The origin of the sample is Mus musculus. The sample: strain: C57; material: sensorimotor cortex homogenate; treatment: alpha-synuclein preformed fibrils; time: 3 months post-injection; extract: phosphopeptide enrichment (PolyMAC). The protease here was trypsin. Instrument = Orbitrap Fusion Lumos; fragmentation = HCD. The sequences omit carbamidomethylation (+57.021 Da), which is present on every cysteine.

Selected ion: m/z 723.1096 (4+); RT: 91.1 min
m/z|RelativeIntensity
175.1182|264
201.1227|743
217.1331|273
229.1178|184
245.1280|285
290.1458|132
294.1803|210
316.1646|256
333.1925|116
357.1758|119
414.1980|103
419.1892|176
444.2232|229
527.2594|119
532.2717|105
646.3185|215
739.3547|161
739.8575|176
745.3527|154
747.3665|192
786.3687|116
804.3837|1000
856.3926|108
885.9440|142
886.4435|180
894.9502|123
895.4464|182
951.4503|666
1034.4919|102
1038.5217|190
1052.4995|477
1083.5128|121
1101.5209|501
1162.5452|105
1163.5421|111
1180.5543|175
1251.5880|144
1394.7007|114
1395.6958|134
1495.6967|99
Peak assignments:
175.1182 → y1
290.1458 → y2
419.1892 → y3
532.2717 → y4
646.3185 → y5
747.3665 → y6
804.3837 → y7
951.4503 → y8
1052.4995 → y9
1180.5543 → y10
1251.5880 → y11
1495.6967 → y13
894.9502 → y16++
229.1178 → b2
357.1758 → b3
414.1980 → b4
1101.5209 → b10
1394.7007 → b13
786.3687 → y7-H2O
1034.4919 → y9-H2O
1162.5452 → y10-H2O
1163.5421 → y10-NH3
739.3547 → y13-H2O++
739.8575 → y13-NH3++
885.9440 → y16-H2O++
886.4435 → y16-NH3++
1083.5128 → b10-H2O
201.1227 → a2
217.1331 → int PF-CO
245.1280 → int PF
294.1803 → int PPV
316.1646 → int PFA
444.2232 → int PFAQ
895.4464 → y16++ 13C
1395.6958 → b13 13C
Candidate: DLQGMEGEKLPPVPFAQTFGTNLEDR
Estimated probability: 99%
PTMs: none | Theoretical neutral mass: 2888.4015 Da | Precursor mass error: +2.7 ppm | Intensity explained: 92% | Cleavages seen: 16 of 25 | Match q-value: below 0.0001 | Neutral mass: 2888.409 Da | Order not fixed by the main ion series: D1-L2, M5-L10, P11-V13, P14-F15